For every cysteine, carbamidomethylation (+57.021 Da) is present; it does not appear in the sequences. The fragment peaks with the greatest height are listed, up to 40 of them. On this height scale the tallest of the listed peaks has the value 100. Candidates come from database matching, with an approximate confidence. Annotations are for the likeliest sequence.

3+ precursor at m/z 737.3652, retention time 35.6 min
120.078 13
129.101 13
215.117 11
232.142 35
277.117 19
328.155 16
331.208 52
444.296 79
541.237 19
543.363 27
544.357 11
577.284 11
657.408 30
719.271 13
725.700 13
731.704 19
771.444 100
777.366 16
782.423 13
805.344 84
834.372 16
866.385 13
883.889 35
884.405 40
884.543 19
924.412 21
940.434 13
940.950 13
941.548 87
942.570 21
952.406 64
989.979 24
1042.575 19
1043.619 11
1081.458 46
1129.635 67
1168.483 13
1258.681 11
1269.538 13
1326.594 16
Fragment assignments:
y2 +GR: 232.142
y3 +V: 331.208
y4 +I: 444.296
y5 +V: 543.363
y6 +N: 657.408
y7 +N: 771.444
y8 +L: 884.543
y9 +G: 941.548
y11 +ST: 1129.635
y12 +E: 1258.681
b9: 805.344
b10 +F: 952.406
b11 +E: 1081.458
b11²⁺: 541.237
b12 +S: 1168.483
b13 +T: 1269.538
b17²⁺: 834.372
b18²⁺ +V: 883.889
b19²⁺ +I: 940.434
b20²⁺ +V: 989.979
y2-NH3: 215.117
p-NH3³⁺: 731.704
internal FE: 277.117
immonium F: 120.078
Best candidate: RGESSSSGGFESTGLNNVIVGR
Reliability: secure
Lower-ranked matches: none found
Modifications: none
Formula: C90H148N30O35
Precursor error: +0.6 ppm
Explained intensity: 77%
Backbone bonds with an ion: 12 of 21
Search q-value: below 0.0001
Measured neutral mass: 2209.074 Da
Residues the ladder does not order: R1-G9, G21-R22

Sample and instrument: Recorded for this sample: organism: Physcomitrella patens. For digestion, trypsin was used. Instrument = TripleTOF 5600.